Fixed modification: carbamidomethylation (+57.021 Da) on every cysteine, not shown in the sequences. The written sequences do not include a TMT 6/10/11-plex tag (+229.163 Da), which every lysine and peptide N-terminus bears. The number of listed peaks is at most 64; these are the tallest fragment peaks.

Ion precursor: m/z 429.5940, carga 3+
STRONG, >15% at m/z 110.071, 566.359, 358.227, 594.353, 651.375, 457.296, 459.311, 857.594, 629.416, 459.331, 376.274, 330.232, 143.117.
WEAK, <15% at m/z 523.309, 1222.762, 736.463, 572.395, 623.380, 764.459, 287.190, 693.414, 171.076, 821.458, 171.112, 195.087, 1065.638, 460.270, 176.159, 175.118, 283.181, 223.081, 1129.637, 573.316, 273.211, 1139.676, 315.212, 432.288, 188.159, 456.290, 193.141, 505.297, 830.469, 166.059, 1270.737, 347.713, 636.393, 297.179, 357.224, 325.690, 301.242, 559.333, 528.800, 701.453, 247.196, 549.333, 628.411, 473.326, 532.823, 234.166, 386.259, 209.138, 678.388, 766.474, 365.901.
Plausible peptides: {"QVHGLM(ox)K": "confident"}
Modifications: oxidation on M6
Chemical formula: C51[13C]8H101N13[15N]2O14S
Calculated mass: 1285.7582 Da
Mass error: +1.5 ppm
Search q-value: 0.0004
Organism: Nematostella vectensis
Observed mass: 1285.760 Da
Order taken from the database: none
Assigned peaks: 376.274 [y1], 523.309 [y2], 636.393 [y3], 693.414 [y4], 830.469 [y5], 358.227 [b1], 457.296 [b2], 594.353 [b3], 651.375 [b4], 764.459 [b5], 459.311 [y2-CH4SO], 505.297 [y2-H2O], 572.395 [y3-CH4SO], 629.416 [y4-CH4SO], 766.474 [y5-CH4SO], 330.232 [a1], 566.359 [a3], 623.380 [a4], 736.463 [a5], 143.117 [int GL-CO], 171.112 [int GL], 195.087 [int HG], 110.071 [imm(H)]

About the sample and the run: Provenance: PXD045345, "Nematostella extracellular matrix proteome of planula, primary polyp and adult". Sampled organism(s): Nematostella vectensis. Sample conditions: material: decellularized mesoglea (extracellular matrix). Proteolytic enzyme: trypsin. Source instrument: Q Exactive.